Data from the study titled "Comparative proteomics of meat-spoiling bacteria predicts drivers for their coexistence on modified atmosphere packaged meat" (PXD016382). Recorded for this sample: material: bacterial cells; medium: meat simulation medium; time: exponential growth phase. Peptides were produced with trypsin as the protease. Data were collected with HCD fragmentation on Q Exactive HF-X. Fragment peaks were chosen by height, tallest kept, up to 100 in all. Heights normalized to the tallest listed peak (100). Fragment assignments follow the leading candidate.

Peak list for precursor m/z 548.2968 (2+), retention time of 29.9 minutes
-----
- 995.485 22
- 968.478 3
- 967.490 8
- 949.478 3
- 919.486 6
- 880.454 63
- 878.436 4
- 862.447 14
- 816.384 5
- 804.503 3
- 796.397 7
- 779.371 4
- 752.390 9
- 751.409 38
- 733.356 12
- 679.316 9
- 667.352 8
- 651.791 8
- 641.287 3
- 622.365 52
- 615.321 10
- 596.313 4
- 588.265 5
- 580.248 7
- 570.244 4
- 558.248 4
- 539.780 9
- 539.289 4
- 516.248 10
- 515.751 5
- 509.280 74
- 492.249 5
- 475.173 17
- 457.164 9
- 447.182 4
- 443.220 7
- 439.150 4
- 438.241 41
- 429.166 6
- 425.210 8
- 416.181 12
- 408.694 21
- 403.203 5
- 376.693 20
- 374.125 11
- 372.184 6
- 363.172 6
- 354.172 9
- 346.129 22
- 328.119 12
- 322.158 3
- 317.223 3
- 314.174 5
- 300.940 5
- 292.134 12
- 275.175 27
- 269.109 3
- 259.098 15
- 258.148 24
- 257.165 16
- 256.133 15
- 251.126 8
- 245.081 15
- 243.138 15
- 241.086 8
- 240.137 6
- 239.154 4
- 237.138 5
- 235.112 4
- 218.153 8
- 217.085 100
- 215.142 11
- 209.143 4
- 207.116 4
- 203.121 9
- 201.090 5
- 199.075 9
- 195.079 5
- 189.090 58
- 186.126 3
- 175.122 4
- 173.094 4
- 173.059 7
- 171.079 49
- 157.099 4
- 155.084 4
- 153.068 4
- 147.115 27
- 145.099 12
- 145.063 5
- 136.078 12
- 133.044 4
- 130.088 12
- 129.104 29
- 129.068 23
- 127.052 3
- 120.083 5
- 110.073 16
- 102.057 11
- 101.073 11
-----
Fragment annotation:
147.115  y1
218.153  y2
317.223  y3
967.490  y9
186.126  b2
779.371  b7
878.436  b8
949.478  b9
129.104  y1-H2O
130.088  y1-NH3
539.289  parent-H2O^2+
539.780  parent-NH3^2+
102.057  E immonium
120.083  F immonium
Best candidate: KGTDTFEVAK (confidence 90%)
Mods: none | Calculated monoisotopic mass: 1094.5608 Da | Share of listed intensity explained: 10% | Cleavages seen: 5 of 9 | Protein: HTH cro/C1-type domain-containing protein (BTBSAS_10123, A0A1D2LX34) | Organism: Brochothrix thermosphacta | Precursor neutral mass: 1094.579 Da | Order not shown by the fragments: T3-E7